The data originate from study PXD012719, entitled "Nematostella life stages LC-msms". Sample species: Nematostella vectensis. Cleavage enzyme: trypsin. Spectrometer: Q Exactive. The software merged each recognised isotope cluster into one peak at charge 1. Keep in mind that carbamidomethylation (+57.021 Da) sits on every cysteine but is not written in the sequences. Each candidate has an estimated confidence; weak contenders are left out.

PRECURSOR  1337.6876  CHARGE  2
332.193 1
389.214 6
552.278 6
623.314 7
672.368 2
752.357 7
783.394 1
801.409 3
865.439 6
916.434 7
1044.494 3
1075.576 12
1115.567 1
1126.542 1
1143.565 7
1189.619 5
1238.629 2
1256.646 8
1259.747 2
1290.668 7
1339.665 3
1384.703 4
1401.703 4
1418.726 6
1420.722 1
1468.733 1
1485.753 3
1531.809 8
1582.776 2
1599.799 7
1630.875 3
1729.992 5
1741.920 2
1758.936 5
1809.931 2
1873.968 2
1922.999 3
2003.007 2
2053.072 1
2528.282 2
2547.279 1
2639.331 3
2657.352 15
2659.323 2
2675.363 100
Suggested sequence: KQTGGSLEDQVIQTNPILEAYGNAK (0.99)
Chemical formula: C115H188N32O41
Error: -0.1 ppm
Explained intensity: 51%
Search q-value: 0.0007
Stretches of unproven order: K1-L7, P16-I17, N23-K25
Peak annotations:
* 1075.576 = y10
* 1256.646 = b12
* 1531.809 = y14
* 916.434 = b9
* 623.314 = y6
* 1143.565 = b11
* 1599.799 = b15
* 752.357 = y7
* 1290.668 = y12
* 865.439 = y8
* 1418.726 = y13
* 552.278 = y5
* 389.214 = y4
* 1189.619 = y11
* 1758.936 = y16
* 1384.703 = b13
* 1401.703 = y13-NH3
* 801.409 = b8
* 1630.875 = y15
* 1044.494 = b10
* 1485.753 = b14
* 1922.999 = b18
* 1809.931 = b17
* 1873.968 = y17
* 1582.776 = b15-NH3
* 1238.629 = b12-H2O
* 672.368 = b7
* 1741.920 = y16-NH3
* 2003.007 = y18
* 332.193 = y3
* 1126.542 = b11-NH3
* 1115.567 = a11
* 1468.733 = b14-NH3
* 783.394 = b8-H2O